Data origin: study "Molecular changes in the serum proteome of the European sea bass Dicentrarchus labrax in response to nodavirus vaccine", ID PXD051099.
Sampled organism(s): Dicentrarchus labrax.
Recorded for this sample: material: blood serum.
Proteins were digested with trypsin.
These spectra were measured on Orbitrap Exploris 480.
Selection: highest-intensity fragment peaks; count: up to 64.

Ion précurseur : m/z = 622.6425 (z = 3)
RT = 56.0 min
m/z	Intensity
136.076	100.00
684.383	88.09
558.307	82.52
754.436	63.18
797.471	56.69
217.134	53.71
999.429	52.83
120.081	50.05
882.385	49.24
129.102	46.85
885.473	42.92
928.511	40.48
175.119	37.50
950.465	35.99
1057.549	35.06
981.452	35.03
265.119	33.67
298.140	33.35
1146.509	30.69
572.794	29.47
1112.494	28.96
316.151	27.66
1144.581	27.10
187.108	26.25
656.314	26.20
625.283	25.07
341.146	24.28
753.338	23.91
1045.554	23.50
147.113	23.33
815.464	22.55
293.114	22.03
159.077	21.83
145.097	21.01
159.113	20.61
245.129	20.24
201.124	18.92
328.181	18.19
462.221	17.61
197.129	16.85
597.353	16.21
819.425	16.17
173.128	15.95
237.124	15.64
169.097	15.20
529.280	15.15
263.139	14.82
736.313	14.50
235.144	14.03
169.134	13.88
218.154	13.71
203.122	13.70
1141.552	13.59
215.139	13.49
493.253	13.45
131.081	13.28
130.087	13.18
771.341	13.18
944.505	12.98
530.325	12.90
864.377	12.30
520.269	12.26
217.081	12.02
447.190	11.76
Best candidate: KC[Carbamidomethyl]GLVPVMVEQYDEAK
Match confidence: 0.99
PTMs: carbamidomethylation on C2 | Precursor error: -0.3 ppm | Share of listed intensity explained: 35% | Cleavages seen: 10 of 15 | Peptide ends: one end was not made by the enzyme | Stretches of unproven order: K1-V5, D13-E14
Peak annotations: 147.113 y1, 218.154 y2, 462.221 y4, 625.283 y5, 753.338 y6, 882.385 y7, 981.452 y8, 1112.494 y9, 558.307 b5, 328.181 b6^2+, 754.436 b7, 885.473 b8, 129.102 y1-H2O, 130.087 y1-NH3, 201.124 y2-NH3, 736.313 y6-NH3, 864.377 y7-H2O, 136.076 Y immonium